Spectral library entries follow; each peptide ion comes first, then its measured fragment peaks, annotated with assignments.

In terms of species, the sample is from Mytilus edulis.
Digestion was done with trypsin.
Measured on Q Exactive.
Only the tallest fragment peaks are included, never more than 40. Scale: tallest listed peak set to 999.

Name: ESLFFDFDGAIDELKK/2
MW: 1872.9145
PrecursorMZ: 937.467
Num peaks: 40
129.102 352 y1-H2O
136.075 340
147.112 117 y1
171.075 77
175.117 92
181.059 152
199.070 373 b2-H2O
201.122 149 int SL
217.081 333 b2
226.120 85
235.107 113 int FD-CO
239.341 114
244.091 107 int DGA
244.164 148
249.123 77
263.101 99 int FD
267.147 149 int FF-CO
284.158 117
295.144 81 int FF
311.134 83
312.154 798 b3-H2O
316.111 82
318.146 83
330.165 499 b3
350.135 116
357.180 92
410.168 171 int FFD
506.187 116
517.331 190 y4
596.250 85
828.448 95
873.499 691 y8
988.514 464 y9
1135.582 483 y10
1208.617 145
1250.626 740 y11
1397.696 999 y12
1398.683 680
1544.754 425 y13
1779.931 121
How sure: 0.99

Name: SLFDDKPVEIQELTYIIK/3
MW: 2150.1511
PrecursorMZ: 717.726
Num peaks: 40
169.132 105 int PV-CO
171.112 256
173.128 999 a2
197.127 104 int PV
201.123 320 b2
214.117 71
215.138 88 int LT
216.096 232
226.118 174
244.128 80 int DK
260.195 241 y2
326.170 171 int PVE
378.201 73 int LTY
489.234 82
536.341 174 y4
600.266 87
637.396 70 y5
676.341 70
702.346 101
737.466 85
738.423 74
740.375 77
747.372 99
750.473 89 y6
831.383 181
844.475 84
879.515 265 y7
884.532 453
885.501 87
988.540 97
990.548 89 y8-NH3
997.620 246
1007.560 191
1031.502 201 b9
1082.543 88
1125.681 144
1353.770 78
1440.804 333
1445.829 296 y12
1905.551 80
How sure: 0.99

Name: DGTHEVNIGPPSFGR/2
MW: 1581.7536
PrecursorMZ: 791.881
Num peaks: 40
110.071 580 imm H
120.081 204 imm F
129.102 576
133.042 97
136.075 543
147.113 138
159.510 91
165.239 90
175.118 136 y1
186.088 131
187.143 129
201.123 161
207.113 272
216.097 260
232.529 97
267.109 99 int HE
283.701 94
284.742 99
332.955 112
405.214 141
429.180 115
512.207 149 a5
540.201 546 b5
601.285 153
638.585 152
639.270 158 b6
652.823 138
660.343 547 y6
717.368 999 y7
751.364 173
773.425 167
777.311 165
778.358 144
830.450 210 y8
944.493 803 y9
1014.526 181
1022.533 325
1043.568 812 y10
1123.564 193
1172.603 732 y11
How sure: 0.99

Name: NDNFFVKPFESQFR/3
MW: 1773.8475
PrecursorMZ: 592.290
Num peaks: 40
129.102 212
143.044 26
167.044 22
175.118 34 y1
184.071 42
185.055 38
202.082 36 a2
212.066 23 b2-H2O
213.050 40 b2-NH3
217.133 49 int PF-CO
219.148 33
228.170 30 int VK
230.076 110 b2
234.124 49 int NF-CO
245.128 27 int PF
262.118 30 int NF
267.148 48 int FF-CO
295.143 49 int FF
309.082 23
310.066 39
322.185 21 y2
344.119 47 b3
359.132 27
374.169 29 int PFE
377.144 30 int DNF
387.129 37
409.186 51 int NFF
450.244 22 y3
455.724 66 y7++
519.770 78 y8++
537.276 155 y4
666.319 121 y5
813.386 135 y6
892.429 25 y7-H2O
893.416 46 y7-NH3
910.439 999 y7
1038.535 172 y8
1137.602 90 y9
1138.590 41
1284.677 36 y10
How sure: 0.99

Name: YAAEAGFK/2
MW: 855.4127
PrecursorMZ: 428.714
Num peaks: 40
70.065 100
72.081 250
74.060 83
84.045 51 imm E-H2O
84.081 134 imm K-NH3
86.097 799
91.054 45
102.055 43 imm E
106.032 66
110.071 212
120.081 127 imm F
129.102 154 y1-H2O
130.086 61 y1-NH3
136.076 999 imm Y
147.112 119 y1
173.092 41
175.119 48
187.107 41
207.113 325 a2
230.149 46
235.107 85 b2
237.126 95
240.133 42
258.144 47
286.139 235
294.180 59 y2
341.156 77
351.202 71 y3
355.155 43
376.192 41
422.238 130 y4
455.237 36
456.219 46
458.202 37
473.246 742
529.760 45
551.284 49 y5
572.315 51
622.318 202 y6
693.356 160 y7
How sure: 0.99